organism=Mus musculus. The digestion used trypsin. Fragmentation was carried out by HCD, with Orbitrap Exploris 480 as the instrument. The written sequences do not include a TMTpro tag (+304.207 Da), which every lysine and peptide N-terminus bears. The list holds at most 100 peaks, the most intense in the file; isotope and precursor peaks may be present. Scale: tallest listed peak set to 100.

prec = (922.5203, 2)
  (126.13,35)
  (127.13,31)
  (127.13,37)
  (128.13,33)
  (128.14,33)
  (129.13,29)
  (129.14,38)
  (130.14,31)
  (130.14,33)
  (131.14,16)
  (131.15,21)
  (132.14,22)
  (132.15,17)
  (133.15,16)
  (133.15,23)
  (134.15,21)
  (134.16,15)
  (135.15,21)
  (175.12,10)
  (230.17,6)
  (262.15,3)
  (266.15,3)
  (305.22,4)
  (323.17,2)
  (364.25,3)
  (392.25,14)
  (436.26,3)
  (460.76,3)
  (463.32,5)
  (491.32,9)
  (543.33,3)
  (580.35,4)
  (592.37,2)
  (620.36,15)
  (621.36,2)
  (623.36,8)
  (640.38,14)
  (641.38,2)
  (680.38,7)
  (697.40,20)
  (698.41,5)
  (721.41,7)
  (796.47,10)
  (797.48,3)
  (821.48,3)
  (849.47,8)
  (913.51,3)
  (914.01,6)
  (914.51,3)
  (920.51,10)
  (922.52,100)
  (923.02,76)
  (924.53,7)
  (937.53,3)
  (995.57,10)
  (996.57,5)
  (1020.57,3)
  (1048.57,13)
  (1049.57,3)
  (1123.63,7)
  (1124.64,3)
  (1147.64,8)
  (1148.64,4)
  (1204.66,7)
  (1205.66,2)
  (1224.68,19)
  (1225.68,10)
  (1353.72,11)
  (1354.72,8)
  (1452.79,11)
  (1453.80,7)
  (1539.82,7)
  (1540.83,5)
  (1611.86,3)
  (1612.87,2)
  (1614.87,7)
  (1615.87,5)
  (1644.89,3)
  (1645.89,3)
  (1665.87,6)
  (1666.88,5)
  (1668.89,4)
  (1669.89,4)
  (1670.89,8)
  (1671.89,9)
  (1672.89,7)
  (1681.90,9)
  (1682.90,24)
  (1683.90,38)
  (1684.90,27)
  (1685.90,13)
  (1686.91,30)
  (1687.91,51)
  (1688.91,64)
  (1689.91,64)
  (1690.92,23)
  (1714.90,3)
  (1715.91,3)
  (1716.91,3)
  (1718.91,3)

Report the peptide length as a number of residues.
It contains 15 residues.

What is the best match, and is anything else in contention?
{"SVETQAQVGPPALSR": "high"}

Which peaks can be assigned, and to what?
* 175.12 = y1
* 262.15 = y2
* 543.33 = y5
* 640.38 = y6
* 697.40 = y7
* 796.47 = y8
* 924.53 = y9
* 995.57 = y10
* 1123.63 = y11
* 1224.68 = y12
* 1353.72 = y13
* 1452.79 = y14
* 392.25 = b1
* 491.32 = b2
* 620.36 = b3
* 721.41 = b4
* 849.47 = b5
* 920.51 = b6
* 1048.57 = b7
* 1147.64 = b8
* 1204.66 = b9
* 623.36 = y6-NH3
* 680.38 = y7-NH3
* 364.25 = a1
* 463.32 = a2
* 592.37 = a3
* 821.48 = a5
* 1020.57 = a7
* 913.51 = parent-H2O 2+
* 914.01 = parent-NH3 2+
* 922.52 = parent 2+
* 266.15 = internal PPA
* 323.17 = internal GPPA
* 305.22 = intact tag
* 126.13 = reporter ion
* 127.13 = reporter ion
* 127.13 = reporter ion
* 128.13 = reporter ion
* 128.14 = reporter ion
* 129.13 = reporter ion
* 129.14 = reporter ion
* 130.14 = reporter ion
* 130.14 = reporter ion
* 131.14 = reporter ion
* 131.15 = reporter ion
* 132.14 = reporter ion
* 132.15 = reporter ion
* 133.15 = reporter ion
* 133.15 = reporter ion
* 134.15 = reporter ion
* 134.16 = reporter ion
* 135.15 = reporter ion
* 621.36 = b3 isotope
* 641.38 = y6 isotope
* 698.41 = y7 isotope
* 797.48 = y8 isotope
* 914.51 = parent-NH3 2+ isotope
* 923.02 = parent 2+ isotope
* 996.57 = y10 isotope
* 1049.57 = b7 isotope
* 1124.64 = y11 isotope
* 1148.64 = b8 isotope
* 1205.66 = b9 isotope
* 1225.68 = y12 isotope
* 1354.72 = y13 isotope
* 1453.80 = y14 isotope

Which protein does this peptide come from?
Conserved oligomeric Golgi complex subunit 1 (Cog1, Q9Z160), residues 928 to 942; it is shared, with other genes numbering 1.

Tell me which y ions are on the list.
y1, y2, y5, y6, y7, y8, y9, y10, y11, y12, y13 and y14.

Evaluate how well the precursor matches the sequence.
Calc. m/z 922.5135, error +7.4 ppm.